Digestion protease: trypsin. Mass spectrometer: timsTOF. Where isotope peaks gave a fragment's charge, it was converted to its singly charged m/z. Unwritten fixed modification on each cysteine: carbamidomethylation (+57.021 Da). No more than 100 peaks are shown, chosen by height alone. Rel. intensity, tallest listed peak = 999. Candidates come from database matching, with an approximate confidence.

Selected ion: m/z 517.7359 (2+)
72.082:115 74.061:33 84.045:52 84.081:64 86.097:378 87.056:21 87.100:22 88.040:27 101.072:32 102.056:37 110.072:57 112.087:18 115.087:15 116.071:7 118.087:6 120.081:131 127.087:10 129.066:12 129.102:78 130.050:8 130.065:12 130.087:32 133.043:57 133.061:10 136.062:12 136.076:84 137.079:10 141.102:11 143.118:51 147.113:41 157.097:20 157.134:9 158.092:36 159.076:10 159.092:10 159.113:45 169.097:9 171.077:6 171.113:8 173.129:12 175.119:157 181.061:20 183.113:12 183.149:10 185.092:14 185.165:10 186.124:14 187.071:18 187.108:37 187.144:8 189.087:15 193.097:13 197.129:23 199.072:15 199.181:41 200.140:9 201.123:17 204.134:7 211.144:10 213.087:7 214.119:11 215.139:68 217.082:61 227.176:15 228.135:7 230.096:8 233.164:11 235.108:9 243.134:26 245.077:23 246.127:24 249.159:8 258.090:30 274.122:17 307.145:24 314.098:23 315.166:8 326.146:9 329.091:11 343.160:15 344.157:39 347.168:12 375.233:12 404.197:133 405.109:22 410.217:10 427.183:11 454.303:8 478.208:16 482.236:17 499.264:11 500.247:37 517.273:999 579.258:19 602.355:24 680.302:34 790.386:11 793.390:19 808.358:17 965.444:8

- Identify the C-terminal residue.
  K, that is, lysine.

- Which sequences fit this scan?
  * DECLLPCK (95%)

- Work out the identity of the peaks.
  147.113 is y1, 307.145 is y2, 404.197 is y3, 245.077 is b2, 405.109 is b3, 129.102 is y1-H2O, 130.087 is y1-NH3, 88.040 is a1, 217.082 is a2, 84.045 is immonium E-H2O, 84.081 is immonium K-NH3, 86.097 is immonium L/I, 102.056 is immonium E, 133.043 is immonium C(cam), 87.100 is immonium L/I iso1

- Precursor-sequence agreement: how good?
  The calculated value is m/z 517.7359, and the resulting error is 0.0 ppm.